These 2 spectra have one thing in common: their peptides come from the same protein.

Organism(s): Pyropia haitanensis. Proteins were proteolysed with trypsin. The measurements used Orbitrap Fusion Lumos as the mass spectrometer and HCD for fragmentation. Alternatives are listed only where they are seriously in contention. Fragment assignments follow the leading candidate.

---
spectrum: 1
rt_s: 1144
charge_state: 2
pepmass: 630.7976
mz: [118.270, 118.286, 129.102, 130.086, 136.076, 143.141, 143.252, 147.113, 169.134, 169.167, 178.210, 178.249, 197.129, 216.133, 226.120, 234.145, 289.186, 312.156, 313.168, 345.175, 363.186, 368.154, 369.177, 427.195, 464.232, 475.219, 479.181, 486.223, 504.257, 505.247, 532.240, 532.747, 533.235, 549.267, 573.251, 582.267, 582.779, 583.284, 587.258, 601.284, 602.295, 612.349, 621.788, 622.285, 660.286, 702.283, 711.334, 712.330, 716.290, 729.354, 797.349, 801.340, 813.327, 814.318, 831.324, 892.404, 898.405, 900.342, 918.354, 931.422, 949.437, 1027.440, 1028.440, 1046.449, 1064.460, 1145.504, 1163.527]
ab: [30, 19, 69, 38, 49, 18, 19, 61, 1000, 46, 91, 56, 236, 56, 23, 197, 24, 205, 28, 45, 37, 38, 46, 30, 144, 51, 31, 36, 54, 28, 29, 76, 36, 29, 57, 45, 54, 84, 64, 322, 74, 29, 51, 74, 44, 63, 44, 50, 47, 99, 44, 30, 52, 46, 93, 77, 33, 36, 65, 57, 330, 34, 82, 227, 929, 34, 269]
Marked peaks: 129.102 y1-H2O | 130.086 y1-NH3 | 136.076 imm Y | 147.113 y1 | 169.134 a2 | 197.129 b2 | 216.133 y2-H2O | 234.145 y2 | 312.156 b3 | 345.175 y3-H2O | 363.186 y3 | 368.154 int HTE | 369.177 b4 | 464.232 y4 | 475.219 y8^2 | 532.240 b5 | 582.267 y10^2 | 583.284 y5-H2O | 601.284 y5 | 621.788 precursor-H2O^2 | 622.285 precursor-NH3^2 | 660.286 b6 | 711.334 y6-H2O | 712.330 y6-NH3 | 729.354 y6 | 797.349 b7 | 892.404 y7 | 898.405 b8 | 931.422 y8-H2O | 949.437 y8 | 1027.440 b9 | 1046.449 y9-H2O | 1064.460 y9 | 1145.504 y10-H2O | 1163.527 y10
Top hit: PVDGYQHTESK - 99%

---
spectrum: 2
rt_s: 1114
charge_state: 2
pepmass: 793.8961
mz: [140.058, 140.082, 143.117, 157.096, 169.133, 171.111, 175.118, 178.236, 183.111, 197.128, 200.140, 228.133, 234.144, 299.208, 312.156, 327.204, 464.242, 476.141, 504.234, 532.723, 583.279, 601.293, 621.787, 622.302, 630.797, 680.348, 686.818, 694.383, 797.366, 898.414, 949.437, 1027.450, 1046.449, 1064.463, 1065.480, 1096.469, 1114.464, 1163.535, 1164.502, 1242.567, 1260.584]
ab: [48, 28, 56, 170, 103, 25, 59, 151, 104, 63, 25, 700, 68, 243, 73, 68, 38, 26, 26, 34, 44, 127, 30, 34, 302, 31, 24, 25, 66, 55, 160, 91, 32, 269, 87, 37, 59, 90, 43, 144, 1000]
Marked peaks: 157.096 b2 | 169.133 int VP-CO | 197.128 int VP | 200.140 a3 | 228.133 b3 | 234.144 y2 | 299.208 a4 | 312.156 int PVD | 327.204 b4 | 464.242 y4 | 583.279 y5-H2O | 601.293 y5 | 621.787 y11-H2O^2 | 630.797 y11^2 | 949.437 y8 | 1046.449 y9-H2O | 1064.463 y9 | 1163.535 y10 | 1242.567 y11-H2O | 1260.584 y11
Top hit: VGAVPVDGYQHTESK - 99%

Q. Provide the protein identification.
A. Uncharacterized protein (I4F81_006699, A0ACC3C1X9, Pyropia yezoensis).

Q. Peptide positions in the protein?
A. VGAVPVDGYQHTESK (173-187), PVDGYQHTESK (177-187).

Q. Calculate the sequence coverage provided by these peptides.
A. 15 of 226 residues; coverage 7%.